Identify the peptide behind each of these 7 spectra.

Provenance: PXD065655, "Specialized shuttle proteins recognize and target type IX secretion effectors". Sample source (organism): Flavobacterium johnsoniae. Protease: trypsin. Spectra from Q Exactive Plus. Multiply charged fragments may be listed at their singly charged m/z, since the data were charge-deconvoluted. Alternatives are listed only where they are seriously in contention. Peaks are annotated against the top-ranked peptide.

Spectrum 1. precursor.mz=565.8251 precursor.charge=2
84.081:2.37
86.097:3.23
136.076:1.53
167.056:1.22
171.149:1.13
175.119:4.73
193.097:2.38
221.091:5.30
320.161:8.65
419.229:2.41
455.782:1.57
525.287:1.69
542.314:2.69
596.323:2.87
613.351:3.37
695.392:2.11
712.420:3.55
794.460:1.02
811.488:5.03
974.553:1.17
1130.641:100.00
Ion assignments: 175.119 (y(1)+), 542.314 (y(4)+), 613.351 (y(5)+), 712.420 (y(6)+), 811.488 (y(7)+), 455.782 (y(8)++), 221.091 (b(2)+), 320.161 (b(3)+), 419.229 (b(4)+), 525.287 (y(4)-NH3+), 596.323 (y(5)-NH3+), 695.392 (y(6)-NH3+), 794.460 (y(7)-NH3+), 193.097 (a(2)+), 1130.641 (prec+), 136.076 (imm(Y))
Candidates:
1. GYVVVAPNRR | 99%
Calculated mass: 1129.6356 Da; Residues the ladder does not order: G1-Y2, P7-R9

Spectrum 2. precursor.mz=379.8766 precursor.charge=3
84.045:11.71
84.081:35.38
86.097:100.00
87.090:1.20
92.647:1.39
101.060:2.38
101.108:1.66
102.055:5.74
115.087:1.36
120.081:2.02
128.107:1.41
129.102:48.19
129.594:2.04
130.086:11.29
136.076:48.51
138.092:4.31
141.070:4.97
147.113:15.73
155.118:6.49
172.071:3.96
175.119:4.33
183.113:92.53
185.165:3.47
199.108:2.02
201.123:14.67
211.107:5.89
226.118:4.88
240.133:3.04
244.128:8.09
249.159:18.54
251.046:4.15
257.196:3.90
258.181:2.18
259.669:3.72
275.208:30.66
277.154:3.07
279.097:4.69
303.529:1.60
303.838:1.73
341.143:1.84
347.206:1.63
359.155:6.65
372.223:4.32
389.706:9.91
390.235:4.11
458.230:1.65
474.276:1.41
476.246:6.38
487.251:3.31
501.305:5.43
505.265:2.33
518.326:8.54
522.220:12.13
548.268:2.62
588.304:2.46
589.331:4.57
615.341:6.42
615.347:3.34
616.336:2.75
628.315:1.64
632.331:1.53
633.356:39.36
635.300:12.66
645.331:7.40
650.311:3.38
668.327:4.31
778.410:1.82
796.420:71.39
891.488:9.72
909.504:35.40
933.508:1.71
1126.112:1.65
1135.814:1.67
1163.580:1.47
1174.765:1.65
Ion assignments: 147.113 (y(1)+), 275.208 (y(2)+), 390.235 (y(3)+), 518.326 (y(4)+), 259.669 (y(4)++), 633.356 (y(5)+), 796.420 (y(6)+), 909.504 (y(7)+), 303.838 (y(7)+++), 505.265 (b(4)+), 129.102 (y(1)-H2O+), 130.086 (y(1)-NH3+), 257.196 (y(2)-H2O+), 258.181 (y(2)-NH3+), 129.594 (y(2)-NH3++), 372.223 (y(3)-H2O+), 501.305 (y(4)-NH3+), 615.347 (y(5)-H2O+), 616.336 (y(5)-NH3+), 778.410 (y(6)-H2O+), 389.706 (y(6)-H2O++), 891.488 (y(7)-H2O+), 211.107 (b(2)-H2O+), 487.251 (b(4)-H2O+), 102.055 (a(1)+), 201.123 (a(2)+), 244.128 (internal DK), 249.159 (internal LY-CO), 277.154 (internal LY), 279.097 (internal YD), 359.155 (internal DKD), 522.220 (internal YDKD), 84.045 (imm(E-H2O)), 84.081 (imm(K-NH3)), 86.097 (imm(L/I)), 101.108 (imm(K)), 136.076 (imm(Y))
Candidates:
1. EVLYDKDKK | 99%
Calculated mass: 1136.6077 Da; Residues the ladder does not order: E1-V2

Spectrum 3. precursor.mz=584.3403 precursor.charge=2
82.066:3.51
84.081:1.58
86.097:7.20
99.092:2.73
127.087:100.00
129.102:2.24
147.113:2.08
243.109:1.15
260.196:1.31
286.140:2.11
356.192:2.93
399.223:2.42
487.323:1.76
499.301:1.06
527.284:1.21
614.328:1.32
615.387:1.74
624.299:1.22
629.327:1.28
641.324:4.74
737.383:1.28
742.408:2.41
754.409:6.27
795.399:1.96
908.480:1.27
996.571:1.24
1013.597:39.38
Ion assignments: 147.113 (y(1)+), 260.196 (y(2)+), 615.387 (y(6)+), 908.480 (b(9)+), 129.102 (y(1)-H2O+), 84.081 (imm(K-NH3)), 86.097 (imm(L/I))
Candidates:
1. [Gln->pyro-Glu]-QQTVILQGGLK | 90%
Calculated mass: 1166.6659 Da; Residues the ladder does not order: Q1-I5, L6-G9

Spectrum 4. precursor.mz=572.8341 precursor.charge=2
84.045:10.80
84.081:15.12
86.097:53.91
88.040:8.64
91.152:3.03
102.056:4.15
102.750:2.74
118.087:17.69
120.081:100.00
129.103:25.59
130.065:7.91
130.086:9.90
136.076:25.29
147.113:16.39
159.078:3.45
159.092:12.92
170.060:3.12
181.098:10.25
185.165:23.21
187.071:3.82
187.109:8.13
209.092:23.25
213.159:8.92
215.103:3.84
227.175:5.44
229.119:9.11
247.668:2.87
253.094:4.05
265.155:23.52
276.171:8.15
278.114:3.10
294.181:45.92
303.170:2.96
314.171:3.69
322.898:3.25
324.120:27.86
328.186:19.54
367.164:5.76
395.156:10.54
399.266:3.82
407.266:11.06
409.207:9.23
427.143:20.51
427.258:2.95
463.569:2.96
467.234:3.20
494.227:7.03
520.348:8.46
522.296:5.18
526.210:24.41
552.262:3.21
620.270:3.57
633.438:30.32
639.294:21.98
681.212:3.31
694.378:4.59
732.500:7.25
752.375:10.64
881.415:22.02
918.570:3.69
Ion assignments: 147.113 (y(1)+), 294.181 (y(2)+), 407.266 (y(3)+), 520.348 (y(4)+), 633.438 (y(5)+), 732.500 (y(6)+), 918.570 (y(8)+), 129.103 (y(1)-H2O+), 130.086 (y(1)-NH3+), 276.171 (y(2)-H2O+), 209.092 (b(2)-H2O+), 324.120 (b(3)-H2O+), 395.156 (b(4)-H2O+), 494.227 (b(5)-H2O+), 102.056 (a(1)+), 159.078 (internal DA-CO), 185.165 (internal VL-CO), 187.071 (internal DA), 213.159 (internal VL), 227.175 (internal LL), 84.045 (imm(E-H2O)), 84.081 (imm(K-NH3)), 86.097 (imm(L/I)), 88.040 (imm(D)), 120.081 (imm(F))
Candidates:
1. EPDAVLLLFK | 99%
Calculated mass: 1143.6540 Da; Residues the ladder does not order: E1-P2, D3-A4

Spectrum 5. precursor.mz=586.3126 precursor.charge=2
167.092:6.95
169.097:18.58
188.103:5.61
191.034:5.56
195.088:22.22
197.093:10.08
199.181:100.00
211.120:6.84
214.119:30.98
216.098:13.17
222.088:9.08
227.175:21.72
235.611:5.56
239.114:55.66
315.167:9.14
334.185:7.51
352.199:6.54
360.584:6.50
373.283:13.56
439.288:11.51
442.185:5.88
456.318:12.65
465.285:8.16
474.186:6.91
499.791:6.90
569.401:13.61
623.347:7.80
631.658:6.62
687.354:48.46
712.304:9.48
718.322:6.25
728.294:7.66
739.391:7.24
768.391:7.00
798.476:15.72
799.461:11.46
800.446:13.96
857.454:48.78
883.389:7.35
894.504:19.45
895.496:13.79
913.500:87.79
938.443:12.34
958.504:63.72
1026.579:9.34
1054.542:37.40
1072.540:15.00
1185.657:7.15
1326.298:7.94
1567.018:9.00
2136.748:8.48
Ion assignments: 687.354 (y(5)+), 800.446 (y(6)+), 857.454 (y(7)+), 958.504 (y(8)+), 1072.540 (y(9)+), 214.119 (b(2)+), 315.167 (b(3)+), 894.504 (y(8)-CH4SO+), 1054.542 (y(9)-H2O+), 197.093 (b(2)-NH3+)
Candidates:
1. VNTGIFM[Oxidation]FVK | 99%
Calculated mass: 1170.6107 Da; Residues the ladder does not order: F6-K10

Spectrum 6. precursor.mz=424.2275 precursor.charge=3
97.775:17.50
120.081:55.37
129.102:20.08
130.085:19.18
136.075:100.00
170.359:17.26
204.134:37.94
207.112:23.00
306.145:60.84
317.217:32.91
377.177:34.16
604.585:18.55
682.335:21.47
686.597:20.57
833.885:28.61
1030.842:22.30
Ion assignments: 204.134 (y(2)+), 317.217 (y(3)+), 682.335 (y(6)+), 306.145 (b(3)+), 377.177 (b(4)+), 129.102 (y(1)-H2O+), 130.085 (y(1)-NH3+), 207.112 (a(2)+), 136.075 (imm(Y))
Candidates:
1. AYAAVIDSYLGK | 90%
Calculated mass: 1269.6605 Da; Residues the ladder does not order: A1-A3, V5-I6, D7-Y9, G11-K12

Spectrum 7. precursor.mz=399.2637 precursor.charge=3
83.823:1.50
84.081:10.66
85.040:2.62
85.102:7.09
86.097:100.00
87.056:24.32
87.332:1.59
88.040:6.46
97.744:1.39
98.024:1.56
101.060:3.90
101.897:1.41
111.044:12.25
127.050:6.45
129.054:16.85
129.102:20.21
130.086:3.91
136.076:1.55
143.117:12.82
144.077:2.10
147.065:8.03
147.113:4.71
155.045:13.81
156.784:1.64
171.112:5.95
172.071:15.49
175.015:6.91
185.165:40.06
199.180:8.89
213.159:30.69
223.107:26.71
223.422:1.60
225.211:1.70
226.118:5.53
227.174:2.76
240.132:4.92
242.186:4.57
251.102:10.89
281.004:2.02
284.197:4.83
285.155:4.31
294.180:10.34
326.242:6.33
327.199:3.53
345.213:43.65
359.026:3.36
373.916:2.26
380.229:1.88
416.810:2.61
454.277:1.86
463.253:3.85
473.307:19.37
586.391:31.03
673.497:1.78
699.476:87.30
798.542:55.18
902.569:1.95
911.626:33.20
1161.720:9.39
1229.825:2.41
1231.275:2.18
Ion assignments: 147.113 (y(1)+), 345.213 (y(3)+), 473.307 (y(4)+), 586.391 (y(5)+), 699.476 (y(6)+), 798.542 (y(7)+), 911.626 (y(8)+), 172.071 (b(2)+), 285.155 (b(3)+), 129.102 (y(1)-H2O+), 130.086 (y(1)-NH3+), 327.199 (y(3)-H2O+), 155.045 (b(2)-NH3+), 380.229 (b(4)-H2O+), 87.056 (a(1)+), 144.077 (a(2)+), 143.117 (internal GI-CO), 171.112 (internal GI), 185.165 (internal IV-CO), 199.180 (internal II-CO), 213.159 (internal IV), 227.174 (internal II), 242.186 (internal IK), 284.197 (internal GII), 326.242 (internal IIV), 84.081 (imm(K-NH3)), 86.097 (imm(L/I))
Candidates:
1. NGIIVIIKPTK | 99%
Calculated mass: 1194.7700 Da; Residues the ladder does not order: N1-G2, P9-T10